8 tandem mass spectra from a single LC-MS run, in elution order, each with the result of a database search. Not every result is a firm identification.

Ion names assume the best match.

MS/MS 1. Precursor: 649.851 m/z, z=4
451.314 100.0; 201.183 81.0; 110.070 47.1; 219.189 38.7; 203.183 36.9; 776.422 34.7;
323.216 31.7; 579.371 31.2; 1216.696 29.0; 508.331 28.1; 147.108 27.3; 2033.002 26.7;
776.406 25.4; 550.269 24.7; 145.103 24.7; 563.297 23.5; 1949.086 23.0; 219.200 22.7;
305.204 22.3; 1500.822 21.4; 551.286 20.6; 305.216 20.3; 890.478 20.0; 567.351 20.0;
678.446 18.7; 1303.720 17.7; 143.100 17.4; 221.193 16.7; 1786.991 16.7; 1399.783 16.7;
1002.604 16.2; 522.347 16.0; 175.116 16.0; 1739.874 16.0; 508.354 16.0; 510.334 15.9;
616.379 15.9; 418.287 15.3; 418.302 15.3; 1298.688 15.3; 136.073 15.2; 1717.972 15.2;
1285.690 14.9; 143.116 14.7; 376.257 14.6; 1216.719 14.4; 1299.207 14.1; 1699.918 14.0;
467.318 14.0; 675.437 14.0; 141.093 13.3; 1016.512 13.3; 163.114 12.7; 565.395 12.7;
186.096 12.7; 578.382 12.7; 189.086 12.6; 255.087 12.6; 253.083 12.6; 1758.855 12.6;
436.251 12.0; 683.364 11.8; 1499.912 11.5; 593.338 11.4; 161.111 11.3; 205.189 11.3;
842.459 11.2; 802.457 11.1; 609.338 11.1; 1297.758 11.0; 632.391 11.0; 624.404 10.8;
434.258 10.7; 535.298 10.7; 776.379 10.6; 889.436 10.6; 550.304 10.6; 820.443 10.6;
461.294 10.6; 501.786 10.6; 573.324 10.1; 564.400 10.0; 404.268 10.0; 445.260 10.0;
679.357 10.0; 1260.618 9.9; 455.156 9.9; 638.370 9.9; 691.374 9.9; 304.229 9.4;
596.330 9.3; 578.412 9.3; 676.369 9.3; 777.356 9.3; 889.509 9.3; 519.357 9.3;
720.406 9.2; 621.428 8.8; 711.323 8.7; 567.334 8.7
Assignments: 451.314 [y1 +K(itraq8)], 564.400 [y2 +I], 376.257 [b1 +(itraq8)-A], 776.422 [b4 +RED], 889.509 [b5 +I], 445.260 [b5^2], 1002.604 [b6 +I], 1216.696 [b8 +VN(deam)], 1303.720 [b9 +S], 2033.002 [b15], 675.437 [y3-NH3], 436.251 [b5-H2O^2], 1285.690 [b9-H2O], 1739.874 [b13-H2O], 455.156 [internal N(deam)SHD], 110.070 [immonium H], 305.216 [cleaved tag]
Peptide call: (itraq8)-AREDIIVN(deam)SHDDSFQIK(itraq8)
Confidence: 0.60
Alternative assignments: (itraq8)-AREDIIVNSHDDSFQIK(itraq8) at M+1 (prob. 0.30)
Deamidation and a 13C precursor both add about 1 Da.
Measured neutral mass: 2595.375 Da

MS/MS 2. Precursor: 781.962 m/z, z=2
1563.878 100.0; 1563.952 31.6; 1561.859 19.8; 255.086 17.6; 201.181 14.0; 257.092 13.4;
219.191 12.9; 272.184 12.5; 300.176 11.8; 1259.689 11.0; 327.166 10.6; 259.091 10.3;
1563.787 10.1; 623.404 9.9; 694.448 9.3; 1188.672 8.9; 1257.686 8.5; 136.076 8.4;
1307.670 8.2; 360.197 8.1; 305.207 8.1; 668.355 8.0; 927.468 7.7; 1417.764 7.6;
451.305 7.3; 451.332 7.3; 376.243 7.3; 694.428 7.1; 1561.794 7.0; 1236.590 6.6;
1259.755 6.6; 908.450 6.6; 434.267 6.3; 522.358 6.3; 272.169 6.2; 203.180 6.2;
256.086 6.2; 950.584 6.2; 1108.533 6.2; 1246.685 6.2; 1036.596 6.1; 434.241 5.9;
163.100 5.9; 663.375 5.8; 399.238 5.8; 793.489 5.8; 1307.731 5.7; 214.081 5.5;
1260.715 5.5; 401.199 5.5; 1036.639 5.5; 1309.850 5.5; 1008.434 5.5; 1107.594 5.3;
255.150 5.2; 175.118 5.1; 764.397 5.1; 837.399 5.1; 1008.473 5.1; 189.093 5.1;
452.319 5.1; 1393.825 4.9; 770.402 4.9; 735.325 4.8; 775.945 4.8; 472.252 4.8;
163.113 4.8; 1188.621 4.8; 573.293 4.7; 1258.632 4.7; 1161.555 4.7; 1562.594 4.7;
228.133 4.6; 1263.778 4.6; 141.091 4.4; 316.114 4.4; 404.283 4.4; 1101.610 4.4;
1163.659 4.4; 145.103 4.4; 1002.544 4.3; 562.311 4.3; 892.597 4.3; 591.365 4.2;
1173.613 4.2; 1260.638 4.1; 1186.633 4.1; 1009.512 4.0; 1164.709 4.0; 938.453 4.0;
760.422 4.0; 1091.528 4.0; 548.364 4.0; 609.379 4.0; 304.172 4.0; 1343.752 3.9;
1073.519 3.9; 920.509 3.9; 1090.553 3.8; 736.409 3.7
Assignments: 522.358 [y2 +AK(itraq8)], 623.404 [y3 +T], 694.448 [y4 +A], 892.597 [y6 +VV], 1036.639 [y8 +SG], 1164.709 [y9 +Q], 1263.778 [y10 +V], 300.176 [b2 +WI], 399.238 [b3 +V]
Peptide call: WIVQSGVVATAK(itraq8)
Confidence: 0.65
Measured neutral mass: 1561.909 Da

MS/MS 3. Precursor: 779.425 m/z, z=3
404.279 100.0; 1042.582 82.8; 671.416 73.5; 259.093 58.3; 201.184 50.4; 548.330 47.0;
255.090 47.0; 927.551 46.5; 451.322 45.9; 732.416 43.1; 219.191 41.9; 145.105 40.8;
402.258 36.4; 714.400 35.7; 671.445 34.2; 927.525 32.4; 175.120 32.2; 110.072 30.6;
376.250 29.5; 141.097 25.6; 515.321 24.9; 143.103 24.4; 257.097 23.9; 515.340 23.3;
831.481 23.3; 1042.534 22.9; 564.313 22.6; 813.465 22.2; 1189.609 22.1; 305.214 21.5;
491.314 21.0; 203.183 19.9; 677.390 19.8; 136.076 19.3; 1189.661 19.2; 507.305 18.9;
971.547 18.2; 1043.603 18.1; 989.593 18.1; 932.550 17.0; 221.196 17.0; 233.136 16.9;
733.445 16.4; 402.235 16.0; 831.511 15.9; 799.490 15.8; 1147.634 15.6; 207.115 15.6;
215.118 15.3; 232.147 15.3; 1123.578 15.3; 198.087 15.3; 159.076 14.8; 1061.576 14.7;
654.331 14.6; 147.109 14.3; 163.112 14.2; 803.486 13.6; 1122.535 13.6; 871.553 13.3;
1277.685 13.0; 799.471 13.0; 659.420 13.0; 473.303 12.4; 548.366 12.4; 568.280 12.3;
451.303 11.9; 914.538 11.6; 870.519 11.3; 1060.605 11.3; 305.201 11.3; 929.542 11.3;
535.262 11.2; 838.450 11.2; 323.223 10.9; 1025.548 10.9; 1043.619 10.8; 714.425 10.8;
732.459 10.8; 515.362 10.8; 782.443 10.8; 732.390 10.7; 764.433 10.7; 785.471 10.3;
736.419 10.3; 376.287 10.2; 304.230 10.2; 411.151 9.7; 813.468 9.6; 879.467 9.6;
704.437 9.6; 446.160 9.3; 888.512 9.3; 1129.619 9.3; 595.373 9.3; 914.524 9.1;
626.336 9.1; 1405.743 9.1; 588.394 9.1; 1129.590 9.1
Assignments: 175.120 [y1 +R], 515.321 [y5], 671.416 [y7 +GV], 799.471 [y8 +Q], 870.519 [y9 +A], 927.525 [y10 +G], 1042.582 [y11 +N(deam)], 404.279 [b1 +(itraq8)-V], 491.314 [b2 +S], 548.330 [b3 +G], 732.416 [b5 +PS], 831.481 [b6 +V], 932.550 [b7 +T], 1060.605 [b9 +GA], 1147.634 [b10 +S], 782.443 [y8-NH3], 1025.548 [y11-NH3], 473.303 [b2-H2O], 714.400 [b5-H2O], 813.468 [b6-H2O], 914.524 [b7-H2O], 971.547 [b8-H2O], 1129.619 [b10-H2O], 376.287 [a1], 803.486 [a6], 305.214 [cleaved tag]
Peptide call: (itraq8)-VSGPSVTGASFN(deam)GAQGVLGLGR
Confidence: 0.85
Explained intensity: 34%; Bonds covered: 15 of 21; Measured neutral mass: 2335.253 Da; Residues the ladder does not order: P4-S5, G8-A9, G16-V17, L18-G21

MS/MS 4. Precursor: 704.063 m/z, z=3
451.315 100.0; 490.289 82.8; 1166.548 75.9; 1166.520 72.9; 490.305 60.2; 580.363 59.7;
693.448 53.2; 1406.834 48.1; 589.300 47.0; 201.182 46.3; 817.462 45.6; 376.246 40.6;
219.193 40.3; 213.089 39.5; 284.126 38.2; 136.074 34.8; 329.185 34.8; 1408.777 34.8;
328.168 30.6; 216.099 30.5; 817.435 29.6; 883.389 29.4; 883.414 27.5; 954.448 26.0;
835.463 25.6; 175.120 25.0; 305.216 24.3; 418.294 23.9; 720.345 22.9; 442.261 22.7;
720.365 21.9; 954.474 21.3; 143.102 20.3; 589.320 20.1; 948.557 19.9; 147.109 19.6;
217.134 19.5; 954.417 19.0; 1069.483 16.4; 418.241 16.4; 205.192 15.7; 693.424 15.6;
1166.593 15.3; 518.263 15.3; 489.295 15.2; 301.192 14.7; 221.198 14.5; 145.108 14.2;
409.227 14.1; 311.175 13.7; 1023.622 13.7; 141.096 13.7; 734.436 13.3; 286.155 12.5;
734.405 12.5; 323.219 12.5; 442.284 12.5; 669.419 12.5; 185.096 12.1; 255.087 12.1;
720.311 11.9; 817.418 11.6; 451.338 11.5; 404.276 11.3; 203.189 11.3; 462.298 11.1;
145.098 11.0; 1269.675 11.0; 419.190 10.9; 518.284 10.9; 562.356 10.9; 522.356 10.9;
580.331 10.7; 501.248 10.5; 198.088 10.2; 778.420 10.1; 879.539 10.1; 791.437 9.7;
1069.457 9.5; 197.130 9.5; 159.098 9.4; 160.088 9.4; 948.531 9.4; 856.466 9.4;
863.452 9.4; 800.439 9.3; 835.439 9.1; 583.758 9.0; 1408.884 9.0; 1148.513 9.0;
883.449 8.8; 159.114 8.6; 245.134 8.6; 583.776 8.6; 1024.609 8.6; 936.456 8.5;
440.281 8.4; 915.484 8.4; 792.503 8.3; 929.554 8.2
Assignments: 451.315 [y1 +K(itraq8)], 580.363 [y2 +E], 693.448 [y3 +I], 792.503 [y4 +V], 879.539 [y5 +S], 440.281 [y5^2], 778.420 [y12^2], 216.099 [b2 +NT], 329.185 [b3 +L], 442.261 [b4 +L], 562.356 [y2-H2O], 948.557 [y6-H2O], 198.088 [b2-H2O], 311.175 [b3-H2O], 856.466 [b8-H2O], 301.192 [a3], 305.216 [cleaved tag]
Peptide call: NTLLIMTSNVGSSVIEK(itraq8)
Confidence: 0.99
Explained intensity: 21%; Bonds covered: 9 of 16; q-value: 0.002; Measured neutral mass: 2109.167 Da; Residues the ladder does not order: N1-T2, M6-S12

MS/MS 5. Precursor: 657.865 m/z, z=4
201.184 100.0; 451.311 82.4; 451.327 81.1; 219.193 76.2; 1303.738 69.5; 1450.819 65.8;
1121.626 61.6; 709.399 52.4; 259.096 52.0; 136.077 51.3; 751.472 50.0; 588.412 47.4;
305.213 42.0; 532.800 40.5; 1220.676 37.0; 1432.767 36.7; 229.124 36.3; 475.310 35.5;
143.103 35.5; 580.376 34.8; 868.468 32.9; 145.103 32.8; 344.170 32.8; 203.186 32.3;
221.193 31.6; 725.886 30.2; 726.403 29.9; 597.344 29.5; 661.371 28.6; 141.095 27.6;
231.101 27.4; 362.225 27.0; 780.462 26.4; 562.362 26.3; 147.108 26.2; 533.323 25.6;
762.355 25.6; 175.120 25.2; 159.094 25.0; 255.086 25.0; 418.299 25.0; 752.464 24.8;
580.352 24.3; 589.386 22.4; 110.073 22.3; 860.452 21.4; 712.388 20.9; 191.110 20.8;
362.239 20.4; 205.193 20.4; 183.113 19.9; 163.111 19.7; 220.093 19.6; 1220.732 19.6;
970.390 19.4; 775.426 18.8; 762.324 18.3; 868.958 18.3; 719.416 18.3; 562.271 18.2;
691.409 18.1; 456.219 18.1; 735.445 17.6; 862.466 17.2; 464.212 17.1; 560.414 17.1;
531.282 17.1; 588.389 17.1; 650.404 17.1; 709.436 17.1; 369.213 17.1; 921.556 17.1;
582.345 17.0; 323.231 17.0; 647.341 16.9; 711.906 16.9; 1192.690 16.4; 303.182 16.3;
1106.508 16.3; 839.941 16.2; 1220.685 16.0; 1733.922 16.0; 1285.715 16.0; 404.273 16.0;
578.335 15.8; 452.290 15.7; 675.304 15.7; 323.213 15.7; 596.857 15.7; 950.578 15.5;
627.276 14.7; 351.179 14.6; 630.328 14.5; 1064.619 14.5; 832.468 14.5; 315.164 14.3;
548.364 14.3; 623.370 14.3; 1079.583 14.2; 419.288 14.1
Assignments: 451.311 [y1 +K(itraq8)], 580.352 [y2 +E], 709.399 [y3 +E], 1079.583 [y7], 369.213 [b3^2 +(itraq8)-RFE], 1064.619 [b6 +IVN(deam)], 532.800 [b6^2], 1121.626 [b7 +G], 1220.685 [b8 +V], 661.371 [b9^2 +T], 725.886 [b10^2 +E], 775.426 [b11^2 +V], 839.941 [b12^2 +E], 868.468 [b13^2 +G], 531.282 [y7-H2O^2], 719.416 [b3-H2O], 1303.738 [b9-H2O], 1432.767 [b10-H2O], 580.376 [a2], 709.436 [a3], 1192.690 [a8], 305.213 [cleaved tag]
Peptide call: (itraq8)-RFEIVN(deam)GVTEVEGIAEEK(itraq8)
Confidence: 0.90
Explained intensity: 26%; Bonds covered: 12 of 17; Measured neutral mass: 2627.431 Da; Residues the ladder does not order: R1-E3, I4-N6, I14-A15

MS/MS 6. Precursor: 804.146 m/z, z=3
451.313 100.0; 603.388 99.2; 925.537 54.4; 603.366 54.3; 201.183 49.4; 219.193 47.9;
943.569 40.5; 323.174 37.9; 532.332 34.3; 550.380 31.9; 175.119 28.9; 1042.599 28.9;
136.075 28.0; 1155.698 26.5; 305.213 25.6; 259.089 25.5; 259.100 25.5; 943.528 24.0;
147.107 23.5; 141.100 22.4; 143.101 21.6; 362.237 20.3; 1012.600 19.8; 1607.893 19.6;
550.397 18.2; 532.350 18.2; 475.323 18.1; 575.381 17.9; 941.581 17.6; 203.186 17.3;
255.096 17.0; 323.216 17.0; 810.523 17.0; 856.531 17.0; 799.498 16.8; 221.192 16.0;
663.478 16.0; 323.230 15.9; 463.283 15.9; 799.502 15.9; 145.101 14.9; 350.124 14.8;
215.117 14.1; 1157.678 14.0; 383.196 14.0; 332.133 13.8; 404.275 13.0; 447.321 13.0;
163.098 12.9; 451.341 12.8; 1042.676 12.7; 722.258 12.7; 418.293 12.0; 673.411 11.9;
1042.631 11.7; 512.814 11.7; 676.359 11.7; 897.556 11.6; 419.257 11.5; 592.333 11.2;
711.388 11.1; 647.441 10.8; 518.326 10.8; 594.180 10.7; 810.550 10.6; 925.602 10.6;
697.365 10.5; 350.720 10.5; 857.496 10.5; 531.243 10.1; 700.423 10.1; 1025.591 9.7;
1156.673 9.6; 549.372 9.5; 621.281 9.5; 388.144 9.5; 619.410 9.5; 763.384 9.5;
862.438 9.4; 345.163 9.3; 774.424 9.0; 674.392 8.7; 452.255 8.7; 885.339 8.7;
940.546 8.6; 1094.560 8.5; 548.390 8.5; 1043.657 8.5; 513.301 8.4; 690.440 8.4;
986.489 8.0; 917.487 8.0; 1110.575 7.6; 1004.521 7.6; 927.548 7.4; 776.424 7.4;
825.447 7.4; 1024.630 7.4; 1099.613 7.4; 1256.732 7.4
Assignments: 451.313 [y1 +K(itraq8)], 550.380 [y2 +V], 663.478 [y3 +I], 810.550 [y4 +F], 897.556 [y5 +S], 1012.600 [y6 +N(deam)], 1099.613 [y7 +S], 1156.673 [y8 +G], 362.237 [b1 +(itraq8)-G], 475.323 [b2 +L], 532.332 [b3 +G], 603.388 [b4 +A], 700.423 [b5 +P], 799.498 [b6 +V], 856.531 [b7 +G], 943.569 [b8 +S], 1042.631 [b9 +V], 1155.698 [b10 +I], 925.537 [b8-H2O], 1024.630 [b9-H2O], 447.321 [a2], 575.381 [a4], 305.213 [cleaved tag]
Peptide call: (itraq8)-GLGAPVGSVIVGSN(deam)SFIVK(itraq8)
Confidence: 0.95
Explained intensity: 35%; Bonds covered: 18 of 18; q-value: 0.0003; Measured neutral mass: 2409.416 Da; Residues the ladder does not order: none

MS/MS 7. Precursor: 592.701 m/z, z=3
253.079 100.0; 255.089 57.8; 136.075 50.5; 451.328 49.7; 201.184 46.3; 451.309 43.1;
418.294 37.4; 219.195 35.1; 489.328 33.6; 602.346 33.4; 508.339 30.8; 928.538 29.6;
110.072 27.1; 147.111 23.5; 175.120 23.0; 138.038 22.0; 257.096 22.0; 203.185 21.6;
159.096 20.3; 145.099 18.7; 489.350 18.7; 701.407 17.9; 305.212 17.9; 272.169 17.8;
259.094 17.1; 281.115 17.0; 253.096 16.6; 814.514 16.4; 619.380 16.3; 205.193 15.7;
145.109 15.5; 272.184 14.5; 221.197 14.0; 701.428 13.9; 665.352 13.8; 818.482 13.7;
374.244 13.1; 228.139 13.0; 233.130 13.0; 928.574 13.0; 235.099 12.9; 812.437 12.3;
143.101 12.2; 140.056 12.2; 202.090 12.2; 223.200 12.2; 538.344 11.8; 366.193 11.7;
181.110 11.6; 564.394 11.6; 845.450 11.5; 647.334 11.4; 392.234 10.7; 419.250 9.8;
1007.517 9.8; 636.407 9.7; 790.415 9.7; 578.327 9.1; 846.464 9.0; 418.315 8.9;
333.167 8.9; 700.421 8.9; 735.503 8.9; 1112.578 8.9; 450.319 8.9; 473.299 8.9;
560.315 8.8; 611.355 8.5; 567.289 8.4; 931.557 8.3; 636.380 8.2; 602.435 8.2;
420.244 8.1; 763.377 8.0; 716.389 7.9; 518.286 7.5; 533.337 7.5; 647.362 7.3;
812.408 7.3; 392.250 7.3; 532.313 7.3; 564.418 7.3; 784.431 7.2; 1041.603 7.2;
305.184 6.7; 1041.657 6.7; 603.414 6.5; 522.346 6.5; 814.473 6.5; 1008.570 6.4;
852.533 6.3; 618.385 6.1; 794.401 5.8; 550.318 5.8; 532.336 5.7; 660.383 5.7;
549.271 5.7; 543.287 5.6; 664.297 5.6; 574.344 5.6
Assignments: 508.339 [y2 +GK(itraq8)], 636.407 [y3 +Q], 538.344 [y7^2], 392.250 [y8^3 +V], 473.299 [b2 +(itraq8)-PA], 602.346 [b3 +E], 701.407 [b4 +V], 928.538 [b6 +LN], 618.385 [y3-H2O], 619.380 [y3-NH3], 574.344 [a3], 305.212 [cleaved tag]
Peptide call: (itraq8)-PAEVLNLVQGK(itraq8)
Confidence: 0.70
Measured neutral mass: 1775.081 Da

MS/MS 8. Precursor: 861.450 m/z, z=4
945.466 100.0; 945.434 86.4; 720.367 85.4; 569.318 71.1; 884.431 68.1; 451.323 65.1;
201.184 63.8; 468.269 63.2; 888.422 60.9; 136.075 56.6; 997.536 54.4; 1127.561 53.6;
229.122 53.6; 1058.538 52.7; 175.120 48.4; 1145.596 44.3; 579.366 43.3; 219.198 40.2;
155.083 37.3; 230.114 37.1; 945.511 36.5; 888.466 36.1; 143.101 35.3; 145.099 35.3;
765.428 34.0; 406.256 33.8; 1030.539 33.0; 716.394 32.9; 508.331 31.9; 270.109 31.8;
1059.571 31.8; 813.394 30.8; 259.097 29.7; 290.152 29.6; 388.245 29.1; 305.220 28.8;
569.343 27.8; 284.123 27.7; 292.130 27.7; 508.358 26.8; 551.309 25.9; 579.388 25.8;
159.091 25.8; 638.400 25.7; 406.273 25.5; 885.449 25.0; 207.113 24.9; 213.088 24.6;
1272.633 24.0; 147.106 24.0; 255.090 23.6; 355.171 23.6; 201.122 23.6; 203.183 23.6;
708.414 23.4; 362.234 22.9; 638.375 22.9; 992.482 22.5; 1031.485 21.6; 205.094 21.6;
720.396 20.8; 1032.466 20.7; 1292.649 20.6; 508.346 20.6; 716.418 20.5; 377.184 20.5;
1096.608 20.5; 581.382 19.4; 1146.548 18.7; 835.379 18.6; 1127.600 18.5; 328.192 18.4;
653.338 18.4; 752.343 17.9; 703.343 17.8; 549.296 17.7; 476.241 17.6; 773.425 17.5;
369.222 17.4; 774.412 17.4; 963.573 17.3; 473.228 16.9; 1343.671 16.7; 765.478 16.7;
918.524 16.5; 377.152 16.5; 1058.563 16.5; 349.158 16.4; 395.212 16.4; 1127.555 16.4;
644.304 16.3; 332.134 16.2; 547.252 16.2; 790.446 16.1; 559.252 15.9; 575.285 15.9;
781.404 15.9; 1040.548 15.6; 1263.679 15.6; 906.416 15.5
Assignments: 451.323 [y1 +K(itraq8)], 508.346 [y2 +G], 579.366 [y3 +A], 708.414 [y4 +E], 765.428 [y5 +G], 1263.679 [y10], 406.256 [b1 +(itraq8)-T], 569.318 [b2 +Y], 716.394 [b3 +F], 773.425 [b4 +G], 945.466 [b6 +N(deam)G], 1058.538 [b7 +I], 1145.596 [b8 +S], 1292.649 [b9 +F], 551.309 [b2-H2O], 1040.548 [b7-H2O], 1127.561 [b8-H2O], 284.123 [internal PGE], 292.130 [internal SFG], 136.075 [immonium Y]
Peptide call: (itraq8)-TYFGN(deam)GISFGDGFVEVLAATQTPGEAGK(itraq8)
Confidence: 0.95
Explained intensity: 26%; Bonds covered: 14 of 27; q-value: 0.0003; Measured neutral mass: 3441.771 Da; Residues the ladder does not order: N5-G6, G10-A18, A19-P23

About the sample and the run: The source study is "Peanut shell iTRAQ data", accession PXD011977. Taxonomy: Arachis hypogaea. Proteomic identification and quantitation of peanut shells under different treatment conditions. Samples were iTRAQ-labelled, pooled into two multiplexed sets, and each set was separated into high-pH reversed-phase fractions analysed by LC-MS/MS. Peptides were generated by digestion with trypsin. Mass spectrometer used: TripleTOF 5600.